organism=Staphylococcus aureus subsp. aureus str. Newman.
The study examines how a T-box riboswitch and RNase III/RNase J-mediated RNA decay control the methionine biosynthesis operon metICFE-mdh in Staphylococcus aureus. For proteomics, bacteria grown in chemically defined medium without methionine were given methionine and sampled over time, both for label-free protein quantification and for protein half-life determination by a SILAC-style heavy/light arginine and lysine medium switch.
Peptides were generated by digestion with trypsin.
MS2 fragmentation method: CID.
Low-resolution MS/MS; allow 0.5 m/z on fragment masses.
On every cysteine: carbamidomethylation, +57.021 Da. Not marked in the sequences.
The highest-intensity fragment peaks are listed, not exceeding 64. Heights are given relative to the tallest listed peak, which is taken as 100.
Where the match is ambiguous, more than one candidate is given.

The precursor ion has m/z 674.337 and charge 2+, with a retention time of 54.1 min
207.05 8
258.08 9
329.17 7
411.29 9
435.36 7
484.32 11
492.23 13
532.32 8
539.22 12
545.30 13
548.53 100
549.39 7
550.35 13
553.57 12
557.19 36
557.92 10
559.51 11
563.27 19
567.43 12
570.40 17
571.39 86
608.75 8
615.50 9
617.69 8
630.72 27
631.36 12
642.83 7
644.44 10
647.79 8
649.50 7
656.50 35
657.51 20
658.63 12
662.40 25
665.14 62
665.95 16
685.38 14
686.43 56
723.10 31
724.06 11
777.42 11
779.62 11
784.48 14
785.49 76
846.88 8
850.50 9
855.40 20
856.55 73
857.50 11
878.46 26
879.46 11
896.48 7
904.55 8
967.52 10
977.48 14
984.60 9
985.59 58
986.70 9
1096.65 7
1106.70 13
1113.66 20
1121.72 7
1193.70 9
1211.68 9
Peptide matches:
1. SFQEAVDSYR[+10.0083]K[+8.0142] (99%)
Mods: a heavy SILAC label on R10 and a heavy SILAC label on K11 | Elemental formula: C46[13C]12H88N10[15N]6O20 | Share of listed intensity explained: 57% | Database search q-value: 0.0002 | Protein match: Putative phosphoesterase NWMN_0885 (NWMN_0885, A6QFM5) | Location: 12-22
Fragment annotation:
207.05 8 none
258.08 9 none
329.17 7 none
411.29 9 none
435.36 7 none
484.32 11 y3
492.23 13 b4
532.32 8 none
539.22 12 none
545.30 13 b5-H2O
548.53 100 y9-H2O^2
549.39 7 none
550.35 13 none
553.57 12 none
557.19 36 y9^2
557.92 10 none
559.51 11 none
563.27 19 b5
567.43 12 none
570.40 17 none
571.39 86 y4
608.75 8 none
615.50 9 none
617.69 8 none
630.72 27 none
631.36 12 none
642.83 7 none
644.44 10 b6-H2O
647.79 8 none
649.50 7 none
656.50 35 none
657.51 20 none
658.63 12 none
662.40 25 b6
665.14 62 precursor-H2O^2
665.95 16 none
685.38 14 none
686.43 56 y5
723.10 31 none
724.06 11 none
777.42 11 b7
779.62 11 none
784.48 14 none
785.49 76 y6
846.88 8 none
850.50 9 none
855.40 20 none
856.55 73 y7
857.50 11 y7 13C
878.46 26 none
879.46 11 none
896.48 7 none
904.55 8 none
967.52 10 y8-H2O
977.48 14 none
984.60 9 none
985.59 58 y8
986.70 9 y8 13C
1096.65 7 y9-NH3
1106.70 13 none
1113.66 20 y9
1121.72 7 none
1193.70 9 b10
1211.68 9 none